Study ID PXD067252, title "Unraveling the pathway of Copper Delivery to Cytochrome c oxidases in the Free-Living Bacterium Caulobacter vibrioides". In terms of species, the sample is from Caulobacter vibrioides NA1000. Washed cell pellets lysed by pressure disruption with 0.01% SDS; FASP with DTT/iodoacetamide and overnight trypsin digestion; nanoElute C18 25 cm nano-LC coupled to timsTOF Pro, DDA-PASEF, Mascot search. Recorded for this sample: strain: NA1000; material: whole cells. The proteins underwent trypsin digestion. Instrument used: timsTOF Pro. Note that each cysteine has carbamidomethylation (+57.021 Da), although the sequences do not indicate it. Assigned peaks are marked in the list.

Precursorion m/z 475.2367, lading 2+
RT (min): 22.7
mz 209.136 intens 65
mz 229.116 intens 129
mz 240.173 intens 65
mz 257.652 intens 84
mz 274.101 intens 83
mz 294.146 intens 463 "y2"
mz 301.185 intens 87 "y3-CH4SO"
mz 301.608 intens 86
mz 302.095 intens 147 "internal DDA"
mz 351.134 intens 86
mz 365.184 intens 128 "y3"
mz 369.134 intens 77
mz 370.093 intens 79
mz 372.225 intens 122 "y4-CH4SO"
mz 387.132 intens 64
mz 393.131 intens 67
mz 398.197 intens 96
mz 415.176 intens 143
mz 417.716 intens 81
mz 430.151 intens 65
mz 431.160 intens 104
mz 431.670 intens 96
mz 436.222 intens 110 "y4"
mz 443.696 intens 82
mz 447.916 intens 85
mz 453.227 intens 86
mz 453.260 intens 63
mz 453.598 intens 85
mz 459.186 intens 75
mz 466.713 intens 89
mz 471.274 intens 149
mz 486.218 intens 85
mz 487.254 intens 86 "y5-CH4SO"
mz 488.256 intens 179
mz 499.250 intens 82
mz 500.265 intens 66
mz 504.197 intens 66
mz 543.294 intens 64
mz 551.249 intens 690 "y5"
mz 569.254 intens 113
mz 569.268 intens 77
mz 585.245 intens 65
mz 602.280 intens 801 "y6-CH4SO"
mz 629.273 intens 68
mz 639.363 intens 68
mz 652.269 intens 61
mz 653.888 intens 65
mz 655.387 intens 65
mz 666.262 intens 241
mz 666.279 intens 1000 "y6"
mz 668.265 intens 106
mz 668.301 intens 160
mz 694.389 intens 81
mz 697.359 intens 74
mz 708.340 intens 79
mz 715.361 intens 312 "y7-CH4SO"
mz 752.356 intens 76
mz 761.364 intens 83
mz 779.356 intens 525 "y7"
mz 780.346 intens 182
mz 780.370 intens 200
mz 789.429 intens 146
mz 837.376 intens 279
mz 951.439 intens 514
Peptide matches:
1. GIIDDAAM[Oxidation]K: 99%
Elemental formula: C39H68N10O15S
Error: +0.2 ppm
Share of listed intensity explained: 45%
Backbone bonds with an ion: 6 of 8
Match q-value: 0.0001
Protein match: 3-hydroxybutyryl-CoA dehydrogenase (CCNA_00752, A0A0H3C7Q1)
Residues: 58-66
Organism: Caulobacter vibrioides
Order taken from the database: G1-I2, M8-K9